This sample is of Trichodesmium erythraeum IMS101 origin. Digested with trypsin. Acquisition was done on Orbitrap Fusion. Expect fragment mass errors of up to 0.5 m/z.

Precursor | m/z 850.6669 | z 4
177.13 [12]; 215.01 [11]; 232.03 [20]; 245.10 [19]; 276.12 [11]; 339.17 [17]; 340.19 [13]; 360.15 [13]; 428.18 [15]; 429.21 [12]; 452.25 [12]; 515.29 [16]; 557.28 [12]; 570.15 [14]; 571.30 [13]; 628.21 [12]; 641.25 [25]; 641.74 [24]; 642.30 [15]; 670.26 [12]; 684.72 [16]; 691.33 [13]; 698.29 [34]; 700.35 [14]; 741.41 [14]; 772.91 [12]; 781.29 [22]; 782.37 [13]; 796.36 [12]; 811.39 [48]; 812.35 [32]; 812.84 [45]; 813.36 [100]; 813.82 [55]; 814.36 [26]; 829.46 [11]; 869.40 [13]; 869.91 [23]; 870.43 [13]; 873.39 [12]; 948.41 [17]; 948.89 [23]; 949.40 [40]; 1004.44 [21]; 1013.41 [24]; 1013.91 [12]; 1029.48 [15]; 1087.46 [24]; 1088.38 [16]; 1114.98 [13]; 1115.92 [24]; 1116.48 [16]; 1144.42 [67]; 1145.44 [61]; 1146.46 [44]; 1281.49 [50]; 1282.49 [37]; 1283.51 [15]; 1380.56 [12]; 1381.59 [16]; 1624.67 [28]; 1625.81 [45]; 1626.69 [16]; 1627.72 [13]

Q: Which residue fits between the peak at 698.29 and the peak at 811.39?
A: The two peaks differ by 113.10; this matches leucine or isoleucine (L/I), residue mass 113.08.

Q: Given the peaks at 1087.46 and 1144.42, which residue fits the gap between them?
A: The residue matching the gap of 56.96 is glycine (G), residue mass 57.02.

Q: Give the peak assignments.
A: b2 (232.03) | b3 (360.15) | b5 (570.15) | y11^2 (641.25) | b7 (698.29) | b16^2 (781.29) | b8 (811.39) | b8 13C (812.35) | y14^2 (813.36) | y15^2 (869.40) | y17^2 (948.89) | y18^2 (1013.41) | b10 (1029.48) | y9 (1087.46) | y9 13C (1088.38) | y20^2 (1114.98) | y10 (1144.42) | y10 13C (1145.44) | y11 (1281.49) | y11 13C (1282.49) | y12 (1380.56) | y14 (1624.67)

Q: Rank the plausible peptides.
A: AC(+57.02)QPLGAIFAAAGFEGTLPFVHGSQGC(+57.02)VAYFR
Assignment confidence: 0.99
Other candidates: none

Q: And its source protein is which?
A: Nitrogenase molybdenum-iron protein beta chain (nifK, O84930), residues 68 to 99.

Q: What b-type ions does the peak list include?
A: b2, b3, b5, b7, b8, b10 and b16.